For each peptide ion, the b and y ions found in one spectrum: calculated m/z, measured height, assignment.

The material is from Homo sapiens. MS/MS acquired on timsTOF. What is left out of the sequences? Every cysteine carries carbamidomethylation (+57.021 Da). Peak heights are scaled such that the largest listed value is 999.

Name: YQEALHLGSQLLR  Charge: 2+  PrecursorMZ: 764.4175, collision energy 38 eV
288.20 542 y_2
292.13 341 b_2
421.17 788 b_3
492.21 672 b_4
529.35 222 y_4
605.29 406 b_5
616.38 269 y_5
673.40 999 y_6
742.35 239 b_6
786.48 222 y_7
855.44 767 b_7
912.46 262 b_8
923.54 634 y_8
999.49 164 b_9
1036.63 222 y_9
1107.66 133 y_10
1127.55 174 b_10
1236.71 672 y_11
1240.63 153 b_11
1353.72 266 b_12

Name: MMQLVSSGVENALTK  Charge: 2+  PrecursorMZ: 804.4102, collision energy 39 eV
248.16 100 y_2
263.09 124 b_2
361.24 198 y_3
391.15 999 b_3
432.28 125 y_4
504.23 614 b_4
546.32 183 y_5
603.30 401 b_5
675.37 310 y_6
690.33 407 b_6
774.44 212 y_7
777.36 86 b_7
831.46 127 y_8
834.38 102 b_8
918.49 399 y_9
933.45 81 b_9
1005.52 635 y_10
1104.59 341 y_11
1217.67 261 y_12
1247.58 78 b_12
1345.73 60 y_13
1360.66 112 b_13

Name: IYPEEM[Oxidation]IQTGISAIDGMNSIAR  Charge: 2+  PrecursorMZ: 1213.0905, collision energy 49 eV
246.16 793 y_2
359.24 221 y_3
446.27 999 y_4
503.25 343 b_4
748.38 389 y_7
779.33 671 b_6
863.40 420 y_8
892.41 267 b_7
976.49 511 y_9
1121.52 747 b_9
1134.56 442 y_11
1247.64 267 y_12
1291.62 633 b_11
1304.66 389 y_13

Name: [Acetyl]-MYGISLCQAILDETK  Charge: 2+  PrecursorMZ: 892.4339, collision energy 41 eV
337.12 389 b_2
377.20 59 y_3
394.14 999 b_3
492.23 173 y_4
507.23 303 b_4
594.26 156 b_5
605.31 434 y_5
707.34 101 b_6
718.40 90 y_6
789.44 152 y_7
867.37 48 b_7
917.49 298 y_8
995.43 78 b_8
1066.47 75 b_9
1077.52 161 y_9
1179.55 90 b_10
1190.61 206 y_10
1277.64 274 y_11
1390.72 102 y_12
1447.75 68 y_13
1536.71 76 b_13